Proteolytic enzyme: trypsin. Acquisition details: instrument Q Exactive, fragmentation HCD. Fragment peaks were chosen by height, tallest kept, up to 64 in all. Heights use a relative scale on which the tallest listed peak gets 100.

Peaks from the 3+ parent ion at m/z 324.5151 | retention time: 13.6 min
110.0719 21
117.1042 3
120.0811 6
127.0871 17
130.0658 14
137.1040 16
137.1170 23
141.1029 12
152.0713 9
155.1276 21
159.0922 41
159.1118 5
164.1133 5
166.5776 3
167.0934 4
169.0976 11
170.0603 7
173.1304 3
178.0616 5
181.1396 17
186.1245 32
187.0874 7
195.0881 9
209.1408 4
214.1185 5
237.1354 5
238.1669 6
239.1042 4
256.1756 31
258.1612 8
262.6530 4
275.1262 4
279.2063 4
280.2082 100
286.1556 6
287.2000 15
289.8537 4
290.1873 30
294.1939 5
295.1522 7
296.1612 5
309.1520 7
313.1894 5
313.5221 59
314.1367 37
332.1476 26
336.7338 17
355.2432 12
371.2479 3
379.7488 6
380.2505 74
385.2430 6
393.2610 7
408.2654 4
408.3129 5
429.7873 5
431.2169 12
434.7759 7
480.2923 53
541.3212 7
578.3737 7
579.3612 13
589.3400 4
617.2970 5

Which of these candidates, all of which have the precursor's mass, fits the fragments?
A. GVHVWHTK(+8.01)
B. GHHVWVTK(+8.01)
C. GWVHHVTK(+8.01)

Answer: B

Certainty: near certain
Labelled peaks: 110.0719 imm. H, 137.1170 y1-H2O, 155.1276 y1, 159.0922 imm. W, 166.5776 b3(2+), 167.0934 a2, 195.0881 b2, 238.1669 y2-H2O, 256.1756 y2, 262.6530 y4-NH3(2+), 309.1520 b5(2+), 314.1367 b3-H2O, 332.1476 b3, 355.2432 y3, 431.2169 b4, 541.3212 y4, 617.2970 b5